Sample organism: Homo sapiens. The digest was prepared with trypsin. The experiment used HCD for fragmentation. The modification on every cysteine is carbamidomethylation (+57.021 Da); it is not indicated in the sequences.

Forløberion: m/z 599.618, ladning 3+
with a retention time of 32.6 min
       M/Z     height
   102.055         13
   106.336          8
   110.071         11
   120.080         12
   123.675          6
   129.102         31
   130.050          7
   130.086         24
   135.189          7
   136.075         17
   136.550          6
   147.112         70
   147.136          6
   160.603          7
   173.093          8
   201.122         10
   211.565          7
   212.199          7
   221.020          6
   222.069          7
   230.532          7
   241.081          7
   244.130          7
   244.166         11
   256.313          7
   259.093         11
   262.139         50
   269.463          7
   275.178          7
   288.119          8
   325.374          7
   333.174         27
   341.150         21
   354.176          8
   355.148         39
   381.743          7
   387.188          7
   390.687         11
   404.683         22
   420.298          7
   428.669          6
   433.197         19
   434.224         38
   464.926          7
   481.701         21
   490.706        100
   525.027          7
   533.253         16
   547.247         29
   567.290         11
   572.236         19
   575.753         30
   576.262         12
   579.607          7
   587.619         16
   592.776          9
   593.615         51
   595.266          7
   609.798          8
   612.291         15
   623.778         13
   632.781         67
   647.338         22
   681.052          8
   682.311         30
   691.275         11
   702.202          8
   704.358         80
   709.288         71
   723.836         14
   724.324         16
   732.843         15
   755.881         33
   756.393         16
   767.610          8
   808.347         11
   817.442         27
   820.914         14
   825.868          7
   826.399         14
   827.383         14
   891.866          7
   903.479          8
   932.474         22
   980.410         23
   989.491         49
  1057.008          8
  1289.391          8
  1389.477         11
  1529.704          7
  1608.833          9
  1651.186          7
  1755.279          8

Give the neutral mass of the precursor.
That works out to 1795.832 Da: (m/z − 1.00728) × 3.

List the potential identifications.
(+42.01)-DEERHVGDLGNVTADK - near certain

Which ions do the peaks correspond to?
102.055: E immonium
110.071: H immonium
129.102: y1-H2O
130.050: a1
130.086: y1-NH3
147.112: y1
173.093: internal TA
201.122: internal VT
244.130: y2-H2O
259.093: a2
262.139: y2
288.119: internal TAD
333.174: y3
355.148: b5²⁺
387.188: internal VTAD
404.683: b6²⁺
433.197: b7²⁺
434.224: y4
481.701: b8-H2O²⁺
490.706: b8²⁺
547.247: b9²⁺
572.236: b4
575.753: b10²⁺
593.615: p-H2O³⁺
623.778: b11-H2O²⁺
632.781: b11²⁺
647.338: y6
682.311: b12²⁺
691.275: b5-H2O
704.358: y7
709.288: b5
723.836: b13-H2O²⁺
724.324: b13-NH3²⁺
732.843: b13²⁺
755.881: y14²⁺
808.347: b6
817.442: y8
825.868: b15²⁺
932.474: y9
980.410: b8
989.491: y10

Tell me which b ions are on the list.
b4, b5, b6, b7, b8, b9, b10, b11, b12, b13 and b15.

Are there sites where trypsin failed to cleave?
1 left uncut: after R4.

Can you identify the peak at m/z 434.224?
The m/z 434.224 peak is y4, meaning the last 4 residues (TADK), charge 1+.

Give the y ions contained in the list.
y1, y2, y3, y4, y6, y7, y8, y9, y10 and y14.